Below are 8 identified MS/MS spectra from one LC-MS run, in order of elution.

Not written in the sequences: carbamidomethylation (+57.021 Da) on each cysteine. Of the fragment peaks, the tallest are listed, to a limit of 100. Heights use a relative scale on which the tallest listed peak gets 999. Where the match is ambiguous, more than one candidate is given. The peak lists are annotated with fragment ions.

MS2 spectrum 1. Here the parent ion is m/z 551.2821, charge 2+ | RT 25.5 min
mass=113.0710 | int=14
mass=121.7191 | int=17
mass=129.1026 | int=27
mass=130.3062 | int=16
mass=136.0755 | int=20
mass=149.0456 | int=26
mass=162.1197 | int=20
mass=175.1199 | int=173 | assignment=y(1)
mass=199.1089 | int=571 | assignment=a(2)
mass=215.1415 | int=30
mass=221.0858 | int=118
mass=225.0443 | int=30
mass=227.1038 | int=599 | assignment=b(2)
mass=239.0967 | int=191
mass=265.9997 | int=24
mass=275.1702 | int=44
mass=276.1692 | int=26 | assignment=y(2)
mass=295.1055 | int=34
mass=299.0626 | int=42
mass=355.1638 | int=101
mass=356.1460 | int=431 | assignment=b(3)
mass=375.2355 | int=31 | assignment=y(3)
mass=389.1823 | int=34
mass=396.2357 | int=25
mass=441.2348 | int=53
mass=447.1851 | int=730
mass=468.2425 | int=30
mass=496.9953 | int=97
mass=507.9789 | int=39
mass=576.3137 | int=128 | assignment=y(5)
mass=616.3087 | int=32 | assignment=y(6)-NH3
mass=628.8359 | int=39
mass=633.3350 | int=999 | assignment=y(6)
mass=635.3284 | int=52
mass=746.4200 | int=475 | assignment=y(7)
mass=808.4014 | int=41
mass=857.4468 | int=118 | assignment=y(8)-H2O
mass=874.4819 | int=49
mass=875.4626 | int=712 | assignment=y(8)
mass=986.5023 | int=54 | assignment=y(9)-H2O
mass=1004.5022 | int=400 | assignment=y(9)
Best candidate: PEQ(deam)IGSNVTR
Confidence: 99%
Molecular formula: C45H76N14O18; Calculated monoisotopic mass: 1100.5462 Da; Precursor error: +3.1 ppm; Observed mass: 1100.550 Da

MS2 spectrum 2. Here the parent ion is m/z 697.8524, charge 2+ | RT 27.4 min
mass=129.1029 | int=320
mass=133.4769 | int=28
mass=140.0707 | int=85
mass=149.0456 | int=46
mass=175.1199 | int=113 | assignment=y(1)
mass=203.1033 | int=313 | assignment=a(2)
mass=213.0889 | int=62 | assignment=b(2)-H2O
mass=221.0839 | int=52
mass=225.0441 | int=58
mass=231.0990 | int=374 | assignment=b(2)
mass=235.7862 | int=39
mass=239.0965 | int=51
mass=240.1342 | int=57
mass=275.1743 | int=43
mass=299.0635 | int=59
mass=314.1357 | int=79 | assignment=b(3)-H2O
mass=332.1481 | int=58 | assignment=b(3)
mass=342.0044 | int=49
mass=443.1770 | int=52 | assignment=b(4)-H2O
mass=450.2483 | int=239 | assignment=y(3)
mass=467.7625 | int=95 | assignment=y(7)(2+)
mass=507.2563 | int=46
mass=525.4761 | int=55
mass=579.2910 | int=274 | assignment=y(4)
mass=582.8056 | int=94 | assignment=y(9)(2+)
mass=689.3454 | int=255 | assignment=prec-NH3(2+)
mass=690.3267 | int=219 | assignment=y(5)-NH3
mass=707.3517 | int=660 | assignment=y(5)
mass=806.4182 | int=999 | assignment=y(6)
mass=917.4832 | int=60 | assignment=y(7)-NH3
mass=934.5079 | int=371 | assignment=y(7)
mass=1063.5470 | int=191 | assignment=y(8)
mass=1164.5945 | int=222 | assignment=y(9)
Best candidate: TETEKVQEFQR
Confidence: 99%
Molecular formula: C59H95N17O22; Calculated monoisotopic mass: 1393.6838 Da; Precursor error: +4.6 ppm; Observed mass: 1393.690 Da

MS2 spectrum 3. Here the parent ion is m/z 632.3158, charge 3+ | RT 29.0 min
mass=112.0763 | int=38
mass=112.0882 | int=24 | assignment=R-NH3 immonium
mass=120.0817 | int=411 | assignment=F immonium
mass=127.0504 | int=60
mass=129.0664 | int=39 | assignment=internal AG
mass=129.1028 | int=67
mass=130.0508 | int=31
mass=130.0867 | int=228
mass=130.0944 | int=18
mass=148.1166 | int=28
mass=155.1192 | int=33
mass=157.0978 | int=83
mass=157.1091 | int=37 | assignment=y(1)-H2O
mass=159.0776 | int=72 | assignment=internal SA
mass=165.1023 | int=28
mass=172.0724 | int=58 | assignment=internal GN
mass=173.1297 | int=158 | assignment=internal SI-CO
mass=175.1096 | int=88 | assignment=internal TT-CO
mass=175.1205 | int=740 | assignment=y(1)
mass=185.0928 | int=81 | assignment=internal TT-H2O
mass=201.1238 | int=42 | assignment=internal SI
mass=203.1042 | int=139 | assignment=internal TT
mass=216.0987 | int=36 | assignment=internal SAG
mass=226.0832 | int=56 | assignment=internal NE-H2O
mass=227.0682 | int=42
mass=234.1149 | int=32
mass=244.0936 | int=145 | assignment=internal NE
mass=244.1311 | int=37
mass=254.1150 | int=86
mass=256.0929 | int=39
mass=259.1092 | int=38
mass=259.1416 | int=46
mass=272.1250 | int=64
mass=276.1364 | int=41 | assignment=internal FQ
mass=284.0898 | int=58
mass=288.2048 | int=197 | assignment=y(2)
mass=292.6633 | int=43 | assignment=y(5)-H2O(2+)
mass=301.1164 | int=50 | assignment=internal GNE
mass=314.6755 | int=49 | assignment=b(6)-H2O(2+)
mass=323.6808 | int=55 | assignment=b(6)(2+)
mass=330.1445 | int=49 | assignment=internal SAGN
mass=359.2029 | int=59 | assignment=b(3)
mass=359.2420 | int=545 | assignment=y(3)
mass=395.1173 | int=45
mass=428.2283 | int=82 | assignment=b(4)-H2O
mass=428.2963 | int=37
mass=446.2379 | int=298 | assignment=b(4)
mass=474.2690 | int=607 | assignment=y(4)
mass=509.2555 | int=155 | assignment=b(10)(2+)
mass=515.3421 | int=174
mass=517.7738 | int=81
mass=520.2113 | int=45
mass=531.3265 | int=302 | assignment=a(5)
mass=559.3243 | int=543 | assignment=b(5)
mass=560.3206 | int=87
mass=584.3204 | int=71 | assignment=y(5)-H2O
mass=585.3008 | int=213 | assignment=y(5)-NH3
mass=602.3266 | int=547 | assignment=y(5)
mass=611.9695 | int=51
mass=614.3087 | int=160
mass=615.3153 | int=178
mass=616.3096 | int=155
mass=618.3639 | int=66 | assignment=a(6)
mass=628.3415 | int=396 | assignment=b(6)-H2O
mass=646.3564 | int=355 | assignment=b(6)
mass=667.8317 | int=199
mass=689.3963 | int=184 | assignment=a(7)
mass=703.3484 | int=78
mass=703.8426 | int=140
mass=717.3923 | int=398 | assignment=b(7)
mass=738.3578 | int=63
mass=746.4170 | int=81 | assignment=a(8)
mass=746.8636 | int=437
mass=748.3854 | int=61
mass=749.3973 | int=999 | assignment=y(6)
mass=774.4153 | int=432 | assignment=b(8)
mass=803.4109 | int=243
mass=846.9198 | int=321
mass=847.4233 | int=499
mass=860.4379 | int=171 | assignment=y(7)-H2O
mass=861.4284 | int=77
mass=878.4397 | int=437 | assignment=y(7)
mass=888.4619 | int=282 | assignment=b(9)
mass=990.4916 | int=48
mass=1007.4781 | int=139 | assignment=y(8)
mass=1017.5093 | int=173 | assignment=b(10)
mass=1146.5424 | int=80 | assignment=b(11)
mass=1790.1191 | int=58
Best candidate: RTTSISAGNEEFQDAIR
Confidence: 99%
Molecular formula: C78H127N25O30; Calculated monoisotopic mass: 1893.9181 Da; Precursor error: +4.0 ppm; Observed mass: 1893.926 Da

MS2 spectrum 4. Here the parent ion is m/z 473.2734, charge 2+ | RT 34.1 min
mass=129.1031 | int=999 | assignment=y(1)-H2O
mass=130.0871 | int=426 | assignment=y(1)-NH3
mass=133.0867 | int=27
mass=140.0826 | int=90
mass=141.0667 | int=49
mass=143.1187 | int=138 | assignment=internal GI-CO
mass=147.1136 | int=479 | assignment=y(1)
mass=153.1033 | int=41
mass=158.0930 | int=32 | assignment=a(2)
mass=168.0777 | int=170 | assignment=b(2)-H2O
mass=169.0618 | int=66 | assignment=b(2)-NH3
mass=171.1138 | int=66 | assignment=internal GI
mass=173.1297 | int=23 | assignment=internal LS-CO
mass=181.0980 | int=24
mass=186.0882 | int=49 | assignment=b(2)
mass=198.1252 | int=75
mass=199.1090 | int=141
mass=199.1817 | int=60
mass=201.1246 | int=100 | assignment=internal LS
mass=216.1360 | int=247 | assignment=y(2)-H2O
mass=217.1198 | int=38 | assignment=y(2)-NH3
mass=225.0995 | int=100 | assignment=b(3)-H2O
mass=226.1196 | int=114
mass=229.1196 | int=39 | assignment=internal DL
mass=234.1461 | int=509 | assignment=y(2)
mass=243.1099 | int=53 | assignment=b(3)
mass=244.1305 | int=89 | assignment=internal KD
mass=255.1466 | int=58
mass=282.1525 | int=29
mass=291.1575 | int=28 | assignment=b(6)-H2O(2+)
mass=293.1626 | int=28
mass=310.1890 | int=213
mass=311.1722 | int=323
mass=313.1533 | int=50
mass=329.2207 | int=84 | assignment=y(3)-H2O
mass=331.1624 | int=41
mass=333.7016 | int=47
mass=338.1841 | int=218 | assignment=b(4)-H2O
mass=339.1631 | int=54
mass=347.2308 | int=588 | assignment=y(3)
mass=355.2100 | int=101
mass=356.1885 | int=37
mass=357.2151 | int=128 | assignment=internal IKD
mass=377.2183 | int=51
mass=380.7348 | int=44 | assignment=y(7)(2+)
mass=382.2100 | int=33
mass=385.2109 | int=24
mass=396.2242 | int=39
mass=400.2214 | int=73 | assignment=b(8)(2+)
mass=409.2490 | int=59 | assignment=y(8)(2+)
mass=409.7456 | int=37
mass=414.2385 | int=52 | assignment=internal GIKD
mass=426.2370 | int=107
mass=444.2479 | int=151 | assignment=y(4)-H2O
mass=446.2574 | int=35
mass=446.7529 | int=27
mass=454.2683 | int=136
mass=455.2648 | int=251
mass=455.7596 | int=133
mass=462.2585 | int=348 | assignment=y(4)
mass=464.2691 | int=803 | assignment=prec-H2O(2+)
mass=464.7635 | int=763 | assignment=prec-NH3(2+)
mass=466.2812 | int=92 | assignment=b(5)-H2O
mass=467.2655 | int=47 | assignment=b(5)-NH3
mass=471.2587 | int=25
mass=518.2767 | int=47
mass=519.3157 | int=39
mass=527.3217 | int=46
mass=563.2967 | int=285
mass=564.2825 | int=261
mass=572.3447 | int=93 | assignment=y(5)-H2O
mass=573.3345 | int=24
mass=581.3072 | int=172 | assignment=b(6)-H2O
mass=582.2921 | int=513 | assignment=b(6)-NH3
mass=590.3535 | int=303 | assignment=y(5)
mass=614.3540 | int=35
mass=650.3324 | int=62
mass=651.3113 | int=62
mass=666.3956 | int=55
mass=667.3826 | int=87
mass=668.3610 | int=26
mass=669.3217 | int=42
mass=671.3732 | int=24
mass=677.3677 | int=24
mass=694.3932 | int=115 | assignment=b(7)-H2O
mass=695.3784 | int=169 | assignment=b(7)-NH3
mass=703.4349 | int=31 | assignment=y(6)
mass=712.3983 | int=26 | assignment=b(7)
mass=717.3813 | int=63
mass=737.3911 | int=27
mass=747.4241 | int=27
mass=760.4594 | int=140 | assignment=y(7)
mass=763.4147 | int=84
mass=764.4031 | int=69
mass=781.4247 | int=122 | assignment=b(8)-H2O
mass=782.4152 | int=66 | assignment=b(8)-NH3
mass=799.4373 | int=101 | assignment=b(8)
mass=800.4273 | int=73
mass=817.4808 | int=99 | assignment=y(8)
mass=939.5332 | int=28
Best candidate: QGGIKDLSK
Confidence: 99%
Molecular formula: C40H72N12O14; Calculated monoisotopic mass: 944.5291 Da; Precursor error: +3.3 ppm; Observed mass: 944.532 Da

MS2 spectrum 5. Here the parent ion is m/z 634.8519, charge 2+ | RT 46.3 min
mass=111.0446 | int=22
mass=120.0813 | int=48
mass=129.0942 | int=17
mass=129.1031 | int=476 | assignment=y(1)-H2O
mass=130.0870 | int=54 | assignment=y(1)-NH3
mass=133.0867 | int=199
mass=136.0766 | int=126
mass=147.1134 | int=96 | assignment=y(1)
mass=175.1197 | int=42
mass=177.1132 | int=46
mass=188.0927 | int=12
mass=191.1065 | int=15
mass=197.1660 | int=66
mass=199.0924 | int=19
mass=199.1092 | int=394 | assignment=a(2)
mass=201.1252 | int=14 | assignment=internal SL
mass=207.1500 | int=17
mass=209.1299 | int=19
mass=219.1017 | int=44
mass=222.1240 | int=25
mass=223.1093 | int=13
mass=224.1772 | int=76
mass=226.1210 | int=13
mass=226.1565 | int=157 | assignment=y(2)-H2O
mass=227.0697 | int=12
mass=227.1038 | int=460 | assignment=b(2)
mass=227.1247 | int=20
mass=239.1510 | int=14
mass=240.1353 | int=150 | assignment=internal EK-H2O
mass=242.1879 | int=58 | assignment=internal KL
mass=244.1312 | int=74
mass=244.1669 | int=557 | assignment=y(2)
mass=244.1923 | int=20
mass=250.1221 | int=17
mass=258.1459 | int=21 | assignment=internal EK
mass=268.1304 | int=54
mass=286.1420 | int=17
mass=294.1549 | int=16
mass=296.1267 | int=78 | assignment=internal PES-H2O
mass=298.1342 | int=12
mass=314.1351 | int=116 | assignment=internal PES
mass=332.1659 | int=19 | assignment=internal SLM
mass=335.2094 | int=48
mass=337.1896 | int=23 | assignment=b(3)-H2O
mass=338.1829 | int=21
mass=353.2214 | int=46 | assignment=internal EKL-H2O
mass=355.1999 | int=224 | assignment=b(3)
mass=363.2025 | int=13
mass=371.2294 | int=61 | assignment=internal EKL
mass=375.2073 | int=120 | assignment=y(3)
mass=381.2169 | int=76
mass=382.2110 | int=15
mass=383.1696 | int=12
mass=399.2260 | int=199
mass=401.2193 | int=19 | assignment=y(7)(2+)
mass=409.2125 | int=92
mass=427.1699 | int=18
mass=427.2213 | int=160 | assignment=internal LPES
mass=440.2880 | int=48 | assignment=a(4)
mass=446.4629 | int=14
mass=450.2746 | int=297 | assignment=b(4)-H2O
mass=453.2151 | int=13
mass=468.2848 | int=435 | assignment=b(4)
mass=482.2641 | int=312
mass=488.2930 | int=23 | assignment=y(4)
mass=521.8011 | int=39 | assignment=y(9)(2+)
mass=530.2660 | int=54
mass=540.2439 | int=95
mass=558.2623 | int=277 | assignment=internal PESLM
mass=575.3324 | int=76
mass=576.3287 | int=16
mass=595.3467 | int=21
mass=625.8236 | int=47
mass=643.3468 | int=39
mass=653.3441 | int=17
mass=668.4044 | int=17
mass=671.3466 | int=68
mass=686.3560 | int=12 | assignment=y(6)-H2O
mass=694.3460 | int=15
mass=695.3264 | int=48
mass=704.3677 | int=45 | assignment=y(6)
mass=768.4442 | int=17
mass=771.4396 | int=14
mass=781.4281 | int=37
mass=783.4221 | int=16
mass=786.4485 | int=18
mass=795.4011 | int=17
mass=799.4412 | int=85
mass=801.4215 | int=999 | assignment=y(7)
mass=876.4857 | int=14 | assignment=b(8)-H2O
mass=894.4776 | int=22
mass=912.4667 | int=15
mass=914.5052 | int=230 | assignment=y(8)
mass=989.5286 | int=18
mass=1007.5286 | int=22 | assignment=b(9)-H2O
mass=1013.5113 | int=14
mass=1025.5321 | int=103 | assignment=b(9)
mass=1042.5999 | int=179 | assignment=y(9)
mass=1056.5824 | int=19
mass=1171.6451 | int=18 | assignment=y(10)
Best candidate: PEKLPESLMPK
Confidence: 99%
Molecular formula: C57H97N13O17S; Calculated monoisotopic mass: 1267.6846 Da; Precursor error: +3.7 ppm; Observed mass: 1267.689 Da

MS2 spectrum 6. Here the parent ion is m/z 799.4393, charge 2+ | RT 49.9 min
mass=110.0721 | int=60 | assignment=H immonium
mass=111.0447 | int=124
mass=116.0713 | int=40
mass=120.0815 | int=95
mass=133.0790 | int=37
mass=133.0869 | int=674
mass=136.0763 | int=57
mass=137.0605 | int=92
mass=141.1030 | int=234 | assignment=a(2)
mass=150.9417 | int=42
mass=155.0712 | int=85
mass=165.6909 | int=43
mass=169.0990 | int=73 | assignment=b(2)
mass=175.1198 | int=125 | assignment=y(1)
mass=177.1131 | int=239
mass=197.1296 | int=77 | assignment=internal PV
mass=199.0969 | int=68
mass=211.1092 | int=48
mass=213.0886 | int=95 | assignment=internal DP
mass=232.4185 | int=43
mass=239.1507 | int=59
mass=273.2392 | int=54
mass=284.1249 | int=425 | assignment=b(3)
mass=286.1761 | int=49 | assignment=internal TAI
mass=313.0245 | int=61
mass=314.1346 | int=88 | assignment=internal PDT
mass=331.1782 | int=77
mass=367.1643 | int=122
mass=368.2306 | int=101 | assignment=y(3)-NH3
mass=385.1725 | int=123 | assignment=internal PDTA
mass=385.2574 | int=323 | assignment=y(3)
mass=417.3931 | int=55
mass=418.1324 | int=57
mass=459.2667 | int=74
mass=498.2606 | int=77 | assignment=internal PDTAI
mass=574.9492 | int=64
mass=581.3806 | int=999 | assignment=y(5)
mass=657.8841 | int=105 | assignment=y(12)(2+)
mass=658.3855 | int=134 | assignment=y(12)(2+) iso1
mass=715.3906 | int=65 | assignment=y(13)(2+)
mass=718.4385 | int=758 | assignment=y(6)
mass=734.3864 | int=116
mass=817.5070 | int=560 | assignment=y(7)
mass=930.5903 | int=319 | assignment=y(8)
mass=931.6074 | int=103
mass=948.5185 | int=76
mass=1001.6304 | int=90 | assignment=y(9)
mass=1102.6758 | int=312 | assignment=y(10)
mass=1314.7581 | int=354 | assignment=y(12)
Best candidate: PADPDTAIVHPVPIR
Confidence: 99%
Molecular formula: C72H116N20O21; Calculated monoisotopic mass: 1596.8624 Da; Precursor error: +1.0 ppm; Observed mass: 1596.864 Da

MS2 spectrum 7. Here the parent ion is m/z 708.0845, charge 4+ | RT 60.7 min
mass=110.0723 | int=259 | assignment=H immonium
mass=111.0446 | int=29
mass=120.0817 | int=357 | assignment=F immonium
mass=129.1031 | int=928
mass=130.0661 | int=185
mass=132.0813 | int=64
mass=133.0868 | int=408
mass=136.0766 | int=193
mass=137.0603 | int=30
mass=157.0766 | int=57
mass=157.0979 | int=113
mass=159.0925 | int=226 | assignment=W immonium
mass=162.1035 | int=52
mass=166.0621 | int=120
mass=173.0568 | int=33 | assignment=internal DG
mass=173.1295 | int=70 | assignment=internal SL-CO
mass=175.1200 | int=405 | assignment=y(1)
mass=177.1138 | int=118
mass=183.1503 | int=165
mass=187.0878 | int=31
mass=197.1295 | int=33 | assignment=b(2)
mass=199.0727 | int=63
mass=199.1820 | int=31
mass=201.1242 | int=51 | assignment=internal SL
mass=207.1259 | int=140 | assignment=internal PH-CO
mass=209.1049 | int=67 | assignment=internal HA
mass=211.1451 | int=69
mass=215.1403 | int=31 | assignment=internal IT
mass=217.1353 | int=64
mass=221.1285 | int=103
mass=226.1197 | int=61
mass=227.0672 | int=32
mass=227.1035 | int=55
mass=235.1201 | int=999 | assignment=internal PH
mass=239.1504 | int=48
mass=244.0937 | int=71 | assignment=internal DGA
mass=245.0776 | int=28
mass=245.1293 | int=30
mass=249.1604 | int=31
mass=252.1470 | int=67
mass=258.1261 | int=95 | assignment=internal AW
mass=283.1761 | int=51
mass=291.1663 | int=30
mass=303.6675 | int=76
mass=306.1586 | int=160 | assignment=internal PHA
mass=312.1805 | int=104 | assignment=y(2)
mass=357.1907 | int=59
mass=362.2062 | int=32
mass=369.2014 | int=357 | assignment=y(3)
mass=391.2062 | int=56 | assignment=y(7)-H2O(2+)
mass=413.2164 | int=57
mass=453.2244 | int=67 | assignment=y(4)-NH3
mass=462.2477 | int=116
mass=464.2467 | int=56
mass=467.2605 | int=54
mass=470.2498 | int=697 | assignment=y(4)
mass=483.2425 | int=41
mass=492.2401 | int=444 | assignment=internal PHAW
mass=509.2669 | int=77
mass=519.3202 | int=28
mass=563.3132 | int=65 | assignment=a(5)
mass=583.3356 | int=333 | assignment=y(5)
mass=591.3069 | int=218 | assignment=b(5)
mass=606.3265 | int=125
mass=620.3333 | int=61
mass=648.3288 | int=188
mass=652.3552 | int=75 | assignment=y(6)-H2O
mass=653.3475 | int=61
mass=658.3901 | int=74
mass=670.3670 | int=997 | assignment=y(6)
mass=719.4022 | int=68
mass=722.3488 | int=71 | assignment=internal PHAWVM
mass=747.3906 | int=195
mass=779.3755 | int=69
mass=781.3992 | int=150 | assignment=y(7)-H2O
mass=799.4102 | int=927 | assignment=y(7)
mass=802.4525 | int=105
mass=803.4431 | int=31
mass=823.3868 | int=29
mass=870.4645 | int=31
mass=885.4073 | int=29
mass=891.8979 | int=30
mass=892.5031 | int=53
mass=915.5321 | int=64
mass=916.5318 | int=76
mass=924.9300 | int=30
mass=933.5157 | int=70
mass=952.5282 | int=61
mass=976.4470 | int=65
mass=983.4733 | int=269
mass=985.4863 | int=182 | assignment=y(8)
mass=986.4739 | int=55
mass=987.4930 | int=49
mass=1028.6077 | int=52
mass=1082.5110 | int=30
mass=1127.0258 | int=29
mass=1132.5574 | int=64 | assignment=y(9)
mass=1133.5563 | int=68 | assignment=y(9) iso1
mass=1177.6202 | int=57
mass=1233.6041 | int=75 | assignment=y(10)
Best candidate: VPHAWVMTCGTDGAITFWESLTGHR
Confidence: 90%
Molecular formula: C126H185N35O36S2; Calculated monoisotopic mass: 2828.3163 Da; Precursor error: -2.6 ppm; Observed mass: 2828.309 Da

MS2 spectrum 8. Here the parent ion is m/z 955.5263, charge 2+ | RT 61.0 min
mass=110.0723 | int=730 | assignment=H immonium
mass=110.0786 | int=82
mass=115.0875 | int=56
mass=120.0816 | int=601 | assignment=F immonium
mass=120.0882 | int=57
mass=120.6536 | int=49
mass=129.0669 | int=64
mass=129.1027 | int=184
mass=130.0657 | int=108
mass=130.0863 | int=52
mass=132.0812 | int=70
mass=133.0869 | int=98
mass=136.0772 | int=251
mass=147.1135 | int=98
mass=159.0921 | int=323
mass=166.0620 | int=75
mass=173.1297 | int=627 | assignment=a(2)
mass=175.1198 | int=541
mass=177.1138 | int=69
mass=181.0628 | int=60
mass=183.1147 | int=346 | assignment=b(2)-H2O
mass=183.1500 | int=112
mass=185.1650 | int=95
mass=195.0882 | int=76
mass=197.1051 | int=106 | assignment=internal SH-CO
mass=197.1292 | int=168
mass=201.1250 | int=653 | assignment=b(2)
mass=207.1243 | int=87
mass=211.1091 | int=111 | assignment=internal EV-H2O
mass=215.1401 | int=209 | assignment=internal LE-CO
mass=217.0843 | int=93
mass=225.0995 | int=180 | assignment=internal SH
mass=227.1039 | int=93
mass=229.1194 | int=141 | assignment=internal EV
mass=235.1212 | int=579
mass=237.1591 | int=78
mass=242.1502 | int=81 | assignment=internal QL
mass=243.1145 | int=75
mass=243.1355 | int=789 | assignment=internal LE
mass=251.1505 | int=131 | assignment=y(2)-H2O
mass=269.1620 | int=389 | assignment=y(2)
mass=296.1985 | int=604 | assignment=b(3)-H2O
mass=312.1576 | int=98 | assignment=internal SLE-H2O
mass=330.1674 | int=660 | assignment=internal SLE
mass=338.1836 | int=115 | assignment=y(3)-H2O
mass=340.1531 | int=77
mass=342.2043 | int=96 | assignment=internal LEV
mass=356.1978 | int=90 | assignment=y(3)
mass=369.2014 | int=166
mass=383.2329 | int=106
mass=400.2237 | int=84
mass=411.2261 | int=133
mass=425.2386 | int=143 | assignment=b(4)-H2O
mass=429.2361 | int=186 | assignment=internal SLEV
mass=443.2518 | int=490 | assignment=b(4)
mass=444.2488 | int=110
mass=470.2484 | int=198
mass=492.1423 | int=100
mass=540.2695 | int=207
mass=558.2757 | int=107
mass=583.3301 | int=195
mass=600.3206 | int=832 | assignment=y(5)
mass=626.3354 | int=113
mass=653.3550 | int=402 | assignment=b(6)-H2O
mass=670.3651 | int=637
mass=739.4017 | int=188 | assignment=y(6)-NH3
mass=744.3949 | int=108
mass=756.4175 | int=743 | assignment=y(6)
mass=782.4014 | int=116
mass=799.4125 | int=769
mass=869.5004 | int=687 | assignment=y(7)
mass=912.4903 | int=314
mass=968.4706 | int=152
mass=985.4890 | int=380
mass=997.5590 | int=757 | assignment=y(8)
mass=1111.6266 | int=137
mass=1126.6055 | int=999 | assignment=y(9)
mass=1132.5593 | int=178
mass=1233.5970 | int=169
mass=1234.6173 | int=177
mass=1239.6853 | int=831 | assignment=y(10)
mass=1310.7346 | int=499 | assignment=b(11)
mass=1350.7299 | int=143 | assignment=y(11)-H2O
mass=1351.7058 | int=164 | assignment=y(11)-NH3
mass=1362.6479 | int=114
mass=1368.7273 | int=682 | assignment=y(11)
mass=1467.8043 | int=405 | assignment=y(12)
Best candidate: ISLEVQ(deam)LEQLRPFSHL
Confidence: 99%
Molecular formula: C87H140N22O26; Calculated monoisotopic mass: 1909.0309 Da; Precursor error: +3.7 ppm; Observed mass: 1909.038 Da

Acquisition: Sample origin: Homo sapiens. Fragmentation by HCD.